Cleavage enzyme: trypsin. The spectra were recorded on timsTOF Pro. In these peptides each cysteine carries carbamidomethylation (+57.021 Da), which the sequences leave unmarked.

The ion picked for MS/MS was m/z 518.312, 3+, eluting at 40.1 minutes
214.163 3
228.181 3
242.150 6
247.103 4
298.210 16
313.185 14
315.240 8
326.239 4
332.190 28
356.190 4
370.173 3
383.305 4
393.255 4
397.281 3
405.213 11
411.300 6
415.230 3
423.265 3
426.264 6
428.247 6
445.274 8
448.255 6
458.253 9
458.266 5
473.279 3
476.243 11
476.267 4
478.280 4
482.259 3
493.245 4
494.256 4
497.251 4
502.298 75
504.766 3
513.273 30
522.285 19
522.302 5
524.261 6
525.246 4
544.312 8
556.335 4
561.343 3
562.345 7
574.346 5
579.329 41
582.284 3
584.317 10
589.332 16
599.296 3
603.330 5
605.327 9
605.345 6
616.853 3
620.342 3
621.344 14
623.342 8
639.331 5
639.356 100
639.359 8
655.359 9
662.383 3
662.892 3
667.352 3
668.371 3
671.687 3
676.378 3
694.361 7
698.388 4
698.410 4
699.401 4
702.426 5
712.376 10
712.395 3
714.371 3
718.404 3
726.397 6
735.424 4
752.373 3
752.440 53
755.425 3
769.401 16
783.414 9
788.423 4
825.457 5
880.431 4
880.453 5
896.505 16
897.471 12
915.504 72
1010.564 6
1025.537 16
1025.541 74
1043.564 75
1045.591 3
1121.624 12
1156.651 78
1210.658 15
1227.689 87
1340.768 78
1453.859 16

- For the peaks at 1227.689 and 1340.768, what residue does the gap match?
  Here the gap is 113.079, a match for leucine or isoleucine (L/I) with its residue mass of 113.084.

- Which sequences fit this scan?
  1. VLIALQYIHGIGQK (very strong, 99%)

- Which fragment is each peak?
    332.190 y_3
  445.274 y_4
  502.298 y_5
  639.356 y_6
  752.440 y_7
  915.504 y_8
  458.253 y_8++
  1043.564 y_9
  522.285 y_9++
  1156.651 y_10
  1227.689 y_11
  1340.768 y_12
  1453.859 y_13
  326.239 b_3
  397.281 b_4
  428.247 y_4-NH3
  1210.658 y_11-NH3
  242.150 internal LQ
  298.210 internal LIA
  313.185 internal ALQ
  356.190 internal GIGQ
  405.213 internal LQY

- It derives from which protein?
  Small ribosomal subunit protein uS13 (rpsM, B8H4F6), residues 15 to 28.

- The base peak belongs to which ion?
  At m/z 639.356 the ion is y_6, which denotes the last 6 residues (HGIGQK), charge 1+.

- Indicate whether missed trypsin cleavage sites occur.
  No.

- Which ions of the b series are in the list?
  b3 and b4.